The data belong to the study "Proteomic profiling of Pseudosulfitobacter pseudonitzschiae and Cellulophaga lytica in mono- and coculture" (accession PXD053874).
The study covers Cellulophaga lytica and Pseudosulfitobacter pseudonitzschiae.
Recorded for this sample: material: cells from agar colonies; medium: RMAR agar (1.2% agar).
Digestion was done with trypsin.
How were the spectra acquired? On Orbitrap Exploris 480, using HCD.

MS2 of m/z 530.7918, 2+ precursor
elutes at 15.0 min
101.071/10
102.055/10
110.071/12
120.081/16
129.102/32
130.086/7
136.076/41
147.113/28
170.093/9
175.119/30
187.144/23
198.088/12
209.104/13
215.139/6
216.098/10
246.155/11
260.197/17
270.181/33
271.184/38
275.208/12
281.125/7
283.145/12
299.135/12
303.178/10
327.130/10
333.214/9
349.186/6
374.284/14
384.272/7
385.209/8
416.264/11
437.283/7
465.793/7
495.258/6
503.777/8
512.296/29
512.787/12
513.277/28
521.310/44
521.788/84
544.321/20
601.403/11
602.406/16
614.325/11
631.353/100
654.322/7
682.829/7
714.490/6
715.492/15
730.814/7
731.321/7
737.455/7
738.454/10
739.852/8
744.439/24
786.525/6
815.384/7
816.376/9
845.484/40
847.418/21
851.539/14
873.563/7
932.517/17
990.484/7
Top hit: QSTISQLQR, 99%
Chemical formula: C43H77N15O16; Error: +1.7 ppm; Share of listed intensity explained: 36%; Backbone bonds with an ion: 8 of 8; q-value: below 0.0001; Neutral mass: 1059.569 Da; Order not shown by the fragments: none
Fragment assignments: 631.353 y5 | 521.788 precursor-H2O 2+ | 845.484 y7 | 175.119 y1 | 744.439 y6 | 544.321 y4 | 932.517 y8 | 299.135 b3-H2O | 198.088 b2-H2O | 614.325 y5-NH3 | 416.264 y3 | 101.071 a1 | 303.178 y2 | 216.098 b2